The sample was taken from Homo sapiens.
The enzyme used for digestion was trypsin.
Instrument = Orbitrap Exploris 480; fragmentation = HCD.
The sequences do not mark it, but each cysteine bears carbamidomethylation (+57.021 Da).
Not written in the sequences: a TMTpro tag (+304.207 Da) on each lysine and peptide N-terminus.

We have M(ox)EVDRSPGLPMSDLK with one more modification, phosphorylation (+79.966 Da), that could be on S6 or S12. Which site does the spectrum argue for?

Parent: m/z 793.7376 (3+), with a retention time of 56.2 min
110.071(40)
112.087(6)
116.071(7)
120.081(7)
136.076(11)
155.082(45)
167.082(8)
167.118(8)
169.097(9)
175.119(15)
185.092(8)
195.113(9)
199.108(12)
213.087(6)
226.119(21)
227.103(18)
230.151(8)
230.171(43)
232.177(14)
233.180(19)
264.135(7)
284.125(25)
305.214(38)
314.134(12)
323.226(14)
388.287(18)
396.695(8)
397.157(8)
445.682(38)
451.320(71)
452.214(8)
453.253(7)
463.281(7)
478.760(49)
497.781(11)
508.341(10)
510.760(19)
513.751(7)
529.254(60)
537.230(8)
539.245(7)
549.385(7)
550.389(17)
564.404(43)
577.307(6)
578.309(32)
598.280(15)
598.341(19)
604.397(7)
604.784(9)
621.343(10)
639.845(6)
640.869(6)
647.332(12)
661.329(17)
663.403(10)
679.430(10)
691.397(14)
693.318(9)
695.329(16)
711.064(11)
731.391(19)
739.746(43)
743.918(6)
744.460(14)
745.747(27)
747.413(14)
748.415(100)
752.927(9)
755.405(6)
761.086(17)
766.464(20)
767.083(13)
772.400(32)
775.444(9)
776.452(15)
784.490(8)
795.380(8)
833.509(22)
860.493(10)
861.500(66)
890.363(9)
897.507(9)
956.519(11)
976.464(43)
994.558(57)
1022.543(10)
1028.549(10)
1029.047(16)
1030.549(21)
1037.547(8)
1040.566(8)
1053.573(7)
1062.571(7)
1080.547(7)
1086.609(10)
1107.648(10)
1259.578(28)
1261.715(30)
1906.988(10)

Localization to S6 is in line with y4 at 766.464, y6 at 994.558 and y9 at 1261.715; localization to S12 is not. The site turns out to be S6: M(ox)EVDRS(ph)PGLPMSDLK.

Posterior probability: 99%
Assigned peaks: 112.087 is imm. R-NH3 | 305.214 is tag ion | 451.320 is y1 | 497.781 is y6^2+ | 510.760 is b6-H3PO4^2+ | 564.404 is y2 | 679.430 is y3 | 693.318 is b9^2+ | 731.391 is b4-CH4SO | 743.918 is y11-H3PO4^2+ | 761.086 is prec-H3PO4^3+ | 766.464 is y4 | 772.400 is prec-CH4SO^3+ | 795.380 is b4 | 897.507 is y5 | 994.558 is y6 | 1107.648 is y7 | 1261.715 is y9